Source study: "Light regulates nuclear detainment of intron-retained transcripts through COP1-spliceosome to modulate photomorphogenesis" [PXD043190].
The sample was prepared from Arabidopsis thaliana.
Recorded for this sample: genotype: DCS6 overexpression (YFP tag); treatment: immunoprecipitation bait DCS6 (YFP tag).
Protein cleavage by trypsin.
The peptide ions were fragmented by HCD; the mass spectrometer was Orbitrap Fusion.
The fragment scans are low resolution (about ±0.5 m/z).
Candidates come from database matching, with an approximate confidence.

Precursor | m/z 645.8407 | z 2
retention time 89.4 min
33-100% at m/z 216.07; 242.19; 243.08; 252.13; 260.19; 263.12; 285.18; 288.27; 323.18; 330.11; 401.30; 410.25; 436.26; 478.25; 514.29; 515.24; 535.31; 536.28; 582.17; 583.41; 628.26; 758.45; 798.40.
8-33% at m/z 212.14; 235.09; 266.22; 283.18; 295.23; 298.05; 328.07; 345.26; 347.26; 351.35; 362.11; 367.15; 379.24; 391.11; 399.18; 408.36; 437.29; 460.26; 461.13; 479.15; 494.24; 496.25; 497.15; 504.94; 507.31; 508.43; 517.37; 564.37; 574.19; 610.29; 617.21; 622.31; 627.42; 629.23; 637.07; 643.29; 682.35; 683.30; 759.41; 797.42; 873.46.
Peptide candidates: {"GPPALVFDFSQL": "firm"}
PTMs: none
Molecular formula: C62H91N13O17
Monoisotopic mass: 1289.6656 Da
Mass error: +1.0 ppm
Backbone bonds with an ion: 8 of 11
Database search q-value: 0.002
Precursor neutral mass: 1289.667 Da
Specificity: one end was not made by the enzyme
Order not fixed by the main ion series: G1-P3, Q11-L12
Explained peaks:
- y2-H2O+, 242.19
- b3+, 252.13
- y2+, 260.19
- a4+, 295.23
- b4+, 323.18
- y3+, 347.26
- a5+, 408.36
- b5+, 436.26
- b5+ isotope, 437.29
- y4+, 494.24
- b6-H2O+, 517.37
- b6+, 535.31
- b6+ isotope, 536.28
- p-H2O++, 637.07
- b7+, 682.35
- b8+, 797.42